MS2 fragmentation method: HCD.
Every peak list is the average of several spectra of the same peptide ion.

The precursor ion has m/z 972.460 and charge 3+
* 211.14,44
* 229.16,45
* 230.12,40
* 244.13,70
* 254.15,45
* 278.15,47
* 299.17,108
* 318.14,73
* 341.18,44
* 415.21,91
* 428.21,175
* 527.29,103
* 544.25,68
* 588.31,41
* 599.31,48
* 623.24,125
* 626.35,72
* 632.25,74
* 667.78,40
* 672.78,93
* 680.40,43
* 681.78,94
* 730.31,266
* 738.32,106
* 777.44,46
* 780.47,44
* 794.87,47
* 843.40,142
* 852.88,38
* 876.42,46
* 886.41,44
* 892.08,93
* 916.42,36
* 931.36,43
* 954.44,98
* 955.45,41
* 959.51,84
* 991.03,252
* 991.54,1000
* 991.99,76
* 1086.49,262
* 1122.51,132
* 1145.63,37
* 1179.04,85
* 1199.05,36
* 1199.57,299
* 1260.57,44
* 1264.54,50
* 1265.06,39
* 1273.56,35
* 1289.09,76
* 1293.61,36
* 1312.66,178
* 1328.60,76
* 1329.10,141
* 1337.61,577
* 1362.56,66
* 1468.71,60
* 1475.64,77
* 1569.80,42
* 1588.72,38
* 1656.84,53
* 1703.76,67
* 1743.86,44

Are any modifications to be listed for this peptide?
Yes; dioxidation on C10.

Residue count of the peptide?
Peptide length = 27 residues.

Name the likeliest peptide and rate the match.
1. ANLPGYLGNC[Dioxidation]HSSGTVILDQLGEEHMK (prob. 0.99)

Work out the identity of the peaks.
1199.57 y10 | 730.31 y6 | 1086.49 y9 | 1312.66 y11 | 428.21 int QLGE | 843.40 y7 | 299.17 b3 | 954.44 y8-17 | 415.21 y3 | 318.14 int PGY | 544.25 y4 | 1656.84 y15 | 278.15 y2 | 1743.86 y16 | 1260.57 y23^2 | 1569.80 y14 | 955.45 y8-17 iso1

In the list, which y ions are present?
y2, y3, y4, y6, y7, y9, y10, y11, y14, y15, y16 and y23.

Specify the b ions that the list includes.
b3.

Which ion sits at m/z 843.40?
m/z 843.40 = y7; the last 7 residues (LGEEHMK), charge 1+.

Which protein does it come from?
Phosphopentomutase (deoB, P0A6K6), residues 136 to 162.